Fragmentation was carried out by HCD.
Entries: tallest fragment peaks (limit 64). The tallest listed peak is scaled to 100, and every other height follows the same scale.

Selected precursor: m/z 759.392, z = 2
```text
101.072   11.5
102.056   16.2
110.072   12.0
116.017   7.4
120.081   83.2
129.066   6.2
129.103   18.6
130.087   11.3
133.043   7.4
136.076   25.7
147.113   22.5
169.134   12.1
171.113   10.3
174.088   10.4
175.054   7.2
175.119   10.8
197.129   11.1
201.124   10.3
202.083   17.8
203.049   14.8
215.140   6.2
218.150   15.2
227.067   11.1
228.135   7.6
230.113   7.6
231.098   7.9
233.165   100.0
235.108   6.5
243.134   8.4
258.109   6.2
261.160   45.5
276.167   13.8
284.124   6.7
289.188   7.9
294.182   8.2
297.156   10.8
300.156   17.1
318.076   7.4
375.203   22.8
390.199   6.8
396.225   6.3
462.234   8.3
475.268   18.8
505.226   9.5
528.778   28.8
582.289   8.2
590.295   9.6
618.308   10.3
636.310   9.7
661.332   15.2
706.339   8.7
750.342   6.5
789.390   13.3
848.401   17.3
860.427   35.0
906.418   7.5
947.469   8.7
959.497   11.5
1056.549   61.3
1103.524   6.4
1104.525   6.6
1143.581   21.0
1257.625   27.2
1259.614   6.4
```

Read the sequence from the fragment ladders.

Precursor neutral mass is 1516.769 Da (m/z 759.392, charge state 2+).

y ions: C-terminus first, starting mass water plus a proton (19.018):
y1 147.113: +128.095 = K
y2 218.150: +71.037 = A
y3 289.188: +71.038 = A
y4 475.268: +186.080 = W
y5 590.295: +115.027 = D
y6 661.332: +71.037 = A
y7 789.390: +128.058 = Q
y8 860.427: +71.037 = A
y9 959.497: +99.070 = V
y10 1056.549: +97.052 = P
y11 1143.581: +87.032 = S
y12 1257.625: +114.044 = N
Remainder from the last y ion to MH+: 260.15 = a mass that would fit F + L/I

b ladder, starting at 1.007 for a proton, read from the N-terminus:
b2 261.160: +260.153 = a mass that would fit F + L/I
b3 375.203: +114.043 = N
b4 462.234: +87.031 = S

Together the steps give <260.153>NSPVAQADWAAK, with each open stretch written as its mass.

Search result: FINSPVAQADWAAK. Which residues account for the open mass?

FI accounts for the 260.153 gap (calc. 260.152).
The whole peptide comes to 1516.767 Da, against 1516.769 measured.

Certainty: confident
Peak annotations:
y1 +K	147.113
y2 +A	218.150
y3 +A	289.188
y4 +W	475.268
y5 +D	590.295
y6 +A	661.332
y7 +Q	789.390
y8 +A	860.427
y9 +V	959.497
y10 +P	1056.549
y10²⁺	528.778
y11 +S	1143.581
y12 +N	1257.625
b2 +FI	261.160
b3 +N	375.203
b4 +S	462.234
y1-H2O	129.103
y1-NH3	130.087
y2-NH3	201.124
a2	233.165
int PV-CO	169.134
int VA	171.113
int NS-CO	174.088
int PV	197.129
int NS	202.083
int IN	228.135
int PVAQ	396.225
int PVAQAD	582.289
immonium Q	101.072
immonium F	120.081